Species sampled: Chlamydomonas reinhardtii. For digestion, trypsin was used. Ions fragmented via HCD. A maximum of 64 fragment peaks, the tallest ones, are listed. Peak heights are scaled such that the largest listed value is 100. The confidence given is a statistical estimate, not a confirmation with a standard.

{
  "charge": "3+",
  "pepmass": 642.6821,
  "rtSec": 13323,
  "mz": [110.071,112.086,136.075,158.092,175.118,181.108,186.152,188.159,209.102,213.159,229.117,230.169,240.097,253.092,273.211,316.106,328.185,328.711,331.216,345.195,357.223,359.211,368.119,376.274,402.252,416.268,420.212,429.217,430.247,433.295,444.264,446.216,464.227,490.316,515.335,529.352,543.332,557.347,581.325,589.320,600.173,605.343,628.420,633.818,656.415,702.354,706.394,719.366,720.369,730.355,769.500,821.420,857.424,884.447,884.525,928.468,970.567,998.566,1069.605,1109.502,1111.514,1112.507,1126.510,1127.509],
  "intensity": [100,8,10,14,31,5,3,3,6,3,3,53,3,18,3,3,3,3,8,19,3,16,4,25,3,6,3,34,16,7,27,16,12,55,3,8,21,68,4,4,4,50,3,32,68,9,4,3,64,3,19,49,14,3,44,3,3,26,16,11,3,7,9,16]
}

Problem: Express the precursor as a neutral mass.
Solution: Result 1925.024 Da; calc: (m/z − 1.00728) × 3.

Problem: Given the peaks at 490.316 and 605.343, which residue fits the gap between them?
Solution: The two peaks differ by 115.027; this matches aspartate (D), residue mass 115.027.

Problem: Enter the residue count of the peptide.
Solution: 14 residues.

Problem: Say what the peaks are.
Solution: immonium H (110.071) | b4 (656.415) | b3 (557.347) | y5 (720.369) | y3 (490.316) | tag ion (230.169) | y4 (605.343) | b6 (884.525) | y6++ (429.217) | b2 (444.264) | b7 (998.566) | y1 (376.274) | b5 (769.500) | b1 (345.195) | internal-HD (253.092) | b8 (1069.605) | y6 (857.424) | y5-H2O (702.354) | a3 (529.352) | y2 (433.295) | a2 (416.268) | internal-AH (209.102) | internal-AH-CO (181.108) | internal-HDD (368.119) | a7 (970.567) | y6-H2O++ (420.212) | internal-ID (229.117) | y7 (928.468) | internal-VI (213.159) | internal-VID (328.185) | a4 (628.420)

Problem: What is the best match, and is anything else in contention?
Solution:
  [TMT6plex]-DVIVIDNAHDDGGK[TMT6plex]	0.99

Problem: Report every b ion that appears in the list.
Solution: b1, b2, b3, b4, b5, b6, b7 and b8.